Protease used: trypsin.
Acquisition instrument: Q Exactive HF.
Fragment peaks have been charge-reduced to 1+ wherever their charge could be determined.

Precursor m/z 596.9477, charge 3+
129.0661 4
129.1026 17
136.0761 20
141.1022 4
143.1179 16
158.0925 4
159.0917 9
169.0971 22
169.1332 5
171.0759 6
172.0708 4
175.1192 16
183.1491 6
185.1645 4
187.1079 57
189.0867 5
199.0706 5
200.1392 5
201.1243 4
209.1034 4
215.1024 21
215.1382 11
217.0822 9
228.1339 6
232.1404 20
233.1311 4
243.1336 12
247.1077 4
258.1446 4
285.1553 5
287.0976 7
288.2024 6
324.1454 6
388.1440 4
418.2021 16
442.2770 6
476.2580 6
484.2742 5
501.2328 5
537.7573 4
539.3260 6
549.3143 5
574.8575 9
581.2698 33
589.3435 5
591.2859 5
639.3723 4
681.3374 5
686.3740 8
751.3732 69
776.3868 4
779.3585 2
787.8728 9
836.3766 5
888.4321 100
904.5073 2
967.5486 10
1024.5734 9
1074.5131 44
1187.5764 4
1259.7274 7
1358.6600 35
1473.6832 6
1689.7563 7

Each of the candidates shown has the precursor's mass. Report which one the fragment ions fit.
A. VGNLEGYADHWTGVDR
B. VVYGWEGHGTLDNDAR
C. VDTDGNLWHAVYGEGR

Candidate C. Totals of matched b and y ions: 2 for A, 2 for B and 14 for C.

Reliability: firm, 99%
What each peak is: 175.1192: y1; 232.1404: y2; 418.2021: y4; 581.2698: y5; 751.3732: y7; 888.4321: y8; 1074.5131: y9; 537.7573: y9^2; 1358.6600: y12; 1473.6832: y13; 787.8728: y14^2; 1689.7563: y15; 215.1024: b2; 779.3585: b14^2; 158.0925: y1-NH3; 836.3766: y15-H2O^2; 187.1079: a2; 172.0708: internal GN; 189.0867: internal DT-CO; 199.0706: internal DT-H2O; 200.1392: internal NL-CO; 209.1034: internal HA; 217.0822: internal DT; 228.1339: internal NL; 285.1553: internal GNL; 287.0976: internal DGN; 324.1454: internal WH; 388.1440: internal TDGN; 136.0761: Imm-Y; 159.0917: Imm-W